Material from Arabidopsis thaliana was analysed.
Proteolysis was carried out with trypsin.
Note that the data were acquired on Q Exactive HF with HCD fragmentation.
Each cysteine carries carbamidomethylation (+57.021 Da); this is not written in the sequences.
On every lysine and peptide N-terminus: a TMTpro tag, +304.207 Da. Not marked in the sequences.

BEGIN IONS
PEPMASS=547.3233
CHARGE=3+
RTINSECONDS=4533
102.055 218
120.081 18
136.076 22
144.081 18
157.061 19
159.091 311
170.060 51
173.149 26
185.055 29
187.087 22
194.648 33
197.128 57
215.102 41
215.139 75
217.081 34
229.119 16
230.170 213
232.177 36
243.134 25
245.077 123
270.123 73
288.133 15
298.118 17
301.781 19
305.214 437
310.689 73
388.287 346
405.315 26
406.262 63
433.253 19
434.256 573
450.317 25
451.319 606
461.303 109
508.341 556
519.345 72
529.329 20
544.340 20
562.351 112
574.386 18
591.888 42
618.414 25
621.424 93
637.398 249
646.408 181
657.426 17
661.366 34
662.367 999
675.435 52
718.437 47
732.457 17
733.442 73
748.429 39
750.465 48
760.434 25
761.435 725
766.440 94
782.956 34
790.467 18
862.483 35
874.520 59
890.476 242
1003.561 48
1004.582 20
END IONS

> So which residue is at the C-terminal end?
The residue is lysine (K).

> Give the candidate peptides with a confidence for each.
1. EIDVIEWK - 0.99

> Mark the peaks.
102.055 = imm. E, 159.091 = imm. W, 215.102 = internal DV, 215.139 = internal IE-CO, 229.119 = internal ID, 243.134 = internal IE, 305.214 = whole tag, 310.689 = y2-NH3^2+, 406.262 = a1, 434.256 = b1, 451.319 = y1, 519.345 = a2, 529.329 = b2-H2O, 637.398 = y2, 662.367 = b3, 733.442 = a4, 748.429 = y3-H2O, 761.435 = b4, 766.440 = y3, 874.520 = b5, 1003.561 = b6
Apparently also in the isolation window: ELVDELKEIGK (4+), giving 508.341 = y2, 621.424 = y3, 646.408 = b3, 750.465 = y4, 890.476 = b5